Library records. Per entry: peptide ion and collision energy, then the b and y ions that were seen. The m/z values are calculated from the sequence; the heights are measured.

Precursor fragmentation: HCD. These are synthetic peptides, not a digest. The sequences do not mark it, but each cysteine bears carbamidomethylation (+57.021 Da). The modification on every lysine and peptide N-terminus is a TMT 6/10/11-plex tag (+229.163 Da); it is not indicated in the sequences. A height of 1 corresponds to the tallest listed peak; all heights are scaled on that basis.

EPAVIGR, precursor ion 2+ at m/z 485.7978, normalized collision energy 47
527.303:1.000 b3, 359.213:0.930 b1, 612.383:0.840 y6,
175.119:0.820 y1, 626.371:0.410 b4, 456.266:0.250 b2,
232.140:0.230 y2, 345.224:0.160 y3, 515.330:0.110 y5,
444.293:0.090 y4, 739.455:0.020 b5

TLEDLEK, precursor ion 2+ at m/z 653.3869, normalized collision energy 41
688.371:1.000 b4, 331.218:0.700 b1, 376.276:0.660 y1,
618.402:0.470 y3, 505.318:0.290 y2, 573.345:0.280 b3,
444.302:0.270 b2, 733.429:0.170 y4, 801.456:0.150 b5,
930.498:0.140 b6, 862.472:0.110 y5, 975.556:0.090 y6

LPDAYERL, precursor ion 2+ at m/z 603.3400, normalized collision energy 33
343.254:1.000 b1, 651.346:0.830 y5, 863.426:0.790 y7,
555.334:0.780 b3, 537.793:0.290 b7(2+), 626.371:0.230 b4,
288.203:0.210 y2, 789.434:0.180 b5, 918.477:0.160 b6,
132.102:0.040 y1, 432.217:0.040 y7(2+), 766.373:0.030 y6,
417.246:0.010 y3, 440.307:0.010 b2

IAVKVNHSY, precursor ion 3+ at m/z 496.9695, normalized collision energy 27
542.368:1.000 b6(2+), 610.898:0.360 b7(2+), 269.113:0.140 y2,
435.812:0.130 b4(2+), 485.347:0.130 b5(2+), 182.081:0.050 y1,
406.172:0.050 y3, 520.215:0.020 y4, 573.827:0.020 y8(2+),
654.414:0.020 b8(2+), 343.254:0.010 b1, 414.291:0.010 b2

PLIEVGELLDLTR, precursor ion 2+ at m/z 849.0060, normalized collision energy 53
175.119:1.000 y1, 440.307:0.970 b2, 682.434:0.720 b4,
389.251:0.600 y3, 553.391:0.510 b3, 838.524:0.230 b6,
276.167:0.180 y2, 327.223:0.130 b1, 781.502:0.130 b5,
967.566:0.130 b7, 504.278:0.050 y4, 730.446:0.050 y6,
617.362:0.030 y5, 1015.578:0.030 y9, 916.510:0.020 y8